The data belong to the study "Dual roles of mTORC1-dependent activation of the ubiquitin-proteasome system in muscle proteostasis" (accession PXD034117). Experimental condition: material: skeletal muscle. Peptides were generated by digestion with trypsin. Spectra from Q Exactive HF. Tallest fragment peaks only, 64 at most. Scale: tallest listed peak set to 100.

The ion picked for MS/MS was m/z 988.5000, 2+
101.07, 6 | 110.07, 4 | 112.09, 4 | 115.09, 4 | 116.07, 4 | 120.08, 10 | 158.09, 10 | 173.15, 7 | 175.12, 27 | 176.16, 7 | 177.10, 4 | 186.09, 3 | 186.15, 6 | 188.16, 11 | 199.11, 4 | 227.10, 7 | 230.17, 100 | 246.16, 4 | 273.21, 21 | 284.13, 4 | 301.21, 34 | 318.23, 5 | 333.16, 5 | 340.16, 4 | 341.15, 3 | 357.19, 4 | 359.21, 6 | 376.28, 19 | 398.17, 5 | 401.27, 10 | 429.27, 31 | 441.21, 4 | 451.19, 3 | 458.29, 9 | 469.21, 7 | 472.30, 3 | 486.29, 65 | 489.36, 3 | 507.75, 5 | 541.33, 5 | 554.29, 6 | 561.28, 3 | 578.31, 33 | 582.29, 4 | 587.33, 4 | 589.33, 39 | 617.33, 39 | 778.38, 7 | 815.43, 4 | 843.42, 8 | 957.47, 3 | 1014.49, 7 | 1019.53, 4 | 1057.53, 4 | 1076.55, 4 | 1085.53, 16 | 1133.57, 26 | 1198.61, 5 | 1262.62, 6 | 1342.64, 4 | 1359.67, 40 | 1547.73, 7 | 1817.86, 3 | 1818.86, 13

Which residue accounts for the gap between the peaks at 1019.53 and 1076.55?
A difference of 57.02 is observed; it matches glycine (G), residue mass 57.02.

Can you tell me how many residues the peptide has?
Peptide length = 18 residues.

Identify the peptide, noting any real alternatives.
(tmt)-AQGMPEGGGALAEGFQAR 0.99

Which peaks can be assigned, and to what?
y1 (175.12); y2 (246.16); y5 (578.31); y7 (778.38); y10 (1019.53); y11 (1076.55); y12 (1133.57); y13 (1262.62); y14 (1359.67); y16 (1547.73); b1 (301.21); b2 (429.27); b3 (486.29); b4 (617.33); b6 (843.42); b8 (957.47); b9 (1014.49); b10 (1085.53); b11 (1198.61); y1-NH3 (158.09); y3-NH3 (357.19); y5-NH3 (561.28); y14-NH3 (1342.64); a1 (273.21); a2 (401.27); a3 (458.29); a4 (589.33); a6 (815.43); a10 (1057.53); int QG (186.09); int PE-CO (199.11); int PE (227.10); int PEG (284.13); int GFQ (333.16); int PEGG (341.15); int PEGGG (398.17); int PEGGGA (469.21); immonium Q (101.07); immonium R-NH3 (112.09); immonium F (120.08); tag ion (230.17)

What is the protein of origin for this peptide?
Mitofusin-1 (Mfn1, Q811U4), residues 296 to 313.

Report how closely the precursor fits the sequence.
Error +3.5 ppm vs. calculated m/z 988.4965.

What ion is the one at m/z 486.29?
The ion b3 gives the peak at m/z 486.29; it corresponds to the first 3 residues (AQG), charge 1+.

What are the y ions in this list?
y1, y2, y5, y7, y10, y11, y12, y13, y14 and y16.